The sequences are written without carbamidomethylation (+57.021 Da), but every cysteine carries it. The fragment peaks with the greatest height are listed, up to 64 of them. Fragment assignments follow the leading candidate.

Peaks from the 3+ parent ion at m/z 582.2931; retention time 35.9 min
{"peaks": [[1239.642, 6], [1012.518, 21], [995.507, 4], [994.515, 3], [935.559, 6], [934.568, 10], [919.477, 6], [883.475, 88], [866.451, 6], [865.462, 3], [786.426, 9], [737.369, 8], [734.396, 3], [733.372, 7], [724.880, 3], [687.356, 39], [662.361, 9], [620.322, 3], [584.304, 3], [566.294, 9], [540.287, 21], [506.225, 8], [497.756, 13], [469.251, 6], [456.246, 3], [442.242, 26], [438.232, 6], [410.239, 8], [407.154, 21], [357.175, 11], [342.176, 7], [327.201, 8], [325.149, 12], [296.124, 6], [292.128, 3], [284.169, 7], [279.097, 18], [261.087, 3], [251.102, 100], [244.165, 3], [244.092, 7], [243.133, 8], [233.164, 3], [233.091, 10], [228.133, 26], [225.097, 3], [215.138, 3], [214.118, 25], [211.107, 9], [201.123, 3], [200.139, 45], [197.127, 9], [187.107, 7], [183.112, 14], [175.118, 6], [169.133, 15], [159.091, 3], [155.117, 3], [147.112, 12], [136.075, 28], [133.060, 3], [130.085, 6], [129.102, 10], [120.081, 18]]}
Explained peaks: [(147.112, "y1+ +K"), (284.169, "y2+ +H"), (469.251, "y4+ +NA"), (540.287, "y5+ +A"), (687.356, "y6+ +F"), (786.426, "y7+ +V"), (883.475, "y8+ +P"), (442.242, "y8++"), (1012.518, "y9+ +E"), (1239.642, "y11+ +NI"), (620.322, "y11++"), (279.097, "b2+ +DY"), (407.154, "b3+ +Q"), (506.225, "b4+ +V"), (129.102, "y1-H2O+"), (130.085, "y1-NH3+"), (866.451, "y8-NH3+"), (994.515, "y9-H2O+"), (497.756, "y9-H2O++"), (724.880, "y13-H2O++"), (261.087, "b2-H2O+"), (251.102, "a2+"), (169.133, "int(PV-CO)"), (197.127, "int(PV)"), (200.139, "int(QV-CO)"), (214.118, "int(VN)"), (215.138, "int(IE-CO)"), (228.133, "int(QV)"), (243.133, "int(IE)"), (292.128, "int(YQ)"), (327.201, "int(VNI)"), (342.176, "int(QVN)"), (357.175, "int(NIE)"), (456.246, "int(VNIE)"), (120.081, "immonium F"), (136.075, "immonium Y")]
Assignment: DYQVNIEPVFANAHK
Posterior probability: 99%
Modified residues: none | Neutral mass: 1743.857 Da

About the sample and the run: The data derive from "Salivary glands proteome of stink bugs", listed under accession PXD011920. Sample conditions: material: salivary glands (mature females); extract: soluble protein, trypsin digest. Enzymatic digestion was performed using trypsin. The spectra were recorded on Q Exactive Plus.